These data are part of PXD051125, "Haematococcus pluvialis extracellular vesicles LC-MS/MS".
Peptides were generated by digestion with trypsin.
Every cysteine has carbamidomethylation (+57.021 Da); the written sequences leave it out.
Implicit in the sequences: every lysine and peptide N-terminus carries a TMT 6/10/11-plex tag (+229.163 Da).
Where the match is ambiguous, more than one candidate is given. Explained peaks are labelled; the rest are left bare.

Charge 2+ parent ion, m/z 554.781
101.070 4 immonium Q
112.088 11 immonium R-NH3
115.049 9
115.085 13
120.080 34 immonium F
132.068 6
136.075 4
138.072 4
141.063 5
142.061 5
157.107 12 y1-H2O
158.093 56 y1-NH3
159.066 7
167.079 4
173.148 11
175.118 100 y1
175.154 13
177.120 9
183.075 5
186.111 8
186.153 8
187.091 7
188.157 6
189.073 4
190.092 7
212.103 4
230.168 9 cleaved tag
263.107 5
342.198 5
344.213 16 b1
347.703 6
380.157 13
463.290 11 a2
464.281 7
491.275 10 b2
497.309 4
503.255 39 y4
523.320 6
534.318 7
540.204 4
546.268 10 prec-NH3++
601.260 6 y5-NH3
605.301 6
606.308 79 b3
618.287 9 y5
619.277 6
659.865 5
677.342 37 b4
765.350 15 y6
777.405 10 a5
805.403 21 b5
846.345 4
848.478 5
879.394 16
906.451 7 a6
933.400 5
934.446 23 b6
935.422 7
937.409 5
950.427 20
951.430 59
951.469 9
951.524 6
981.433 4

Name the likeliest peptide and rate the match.
* NFDAQER [almost certain, 98%]

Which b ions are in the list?
b1, b2, b3, b4, b5 and b6.

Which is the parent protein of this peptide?
Diacylglycerol kinase (HaLaN_15648, A0A699ZH75, Haematococcus lacustris), residues 101 to 107; number of other genes with the same peptide: 1.